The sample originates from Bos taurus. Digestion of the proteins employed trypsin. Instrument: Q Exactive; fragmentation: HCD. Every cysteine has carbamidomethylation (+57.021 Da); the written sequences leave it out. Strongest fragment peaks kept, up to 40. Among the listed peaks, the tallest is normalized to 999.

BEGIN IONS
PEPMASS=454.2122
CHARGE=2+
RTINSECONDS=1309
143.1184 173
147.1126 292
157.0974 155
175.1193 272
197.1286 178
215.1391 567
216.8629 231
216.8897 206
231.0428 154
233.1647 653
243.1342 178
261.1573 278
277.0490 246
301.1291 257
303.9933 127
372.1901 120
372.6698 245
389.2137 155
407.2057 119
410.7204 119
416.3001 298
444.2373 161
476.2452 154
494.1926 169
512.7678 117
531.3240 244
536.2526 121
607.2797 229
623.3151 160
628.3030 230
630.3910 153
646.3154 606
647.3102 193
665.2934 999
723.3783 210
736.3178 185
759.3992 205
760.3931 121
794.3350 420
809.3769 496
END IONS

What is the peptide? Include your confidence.
LEEETMR
Confidence: 0.99

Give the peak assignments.
175.1193 (y1), 215.1391 (a2), 243.1342 (b2), 407.2057 (y3), 536.2526 (y4), 665.2934 (y5), 794.3350 (y6)
Further peaks fit a co-eluting peptide: VGEFSGANK, 2+, precursor 454.73. Ions: 147.1126 (y1), 157.0974 (b2), 261.1573 (y2), 389.2137 (y4), 476.2452 (y5), 623.3151 (y6), 809.3769 (y8)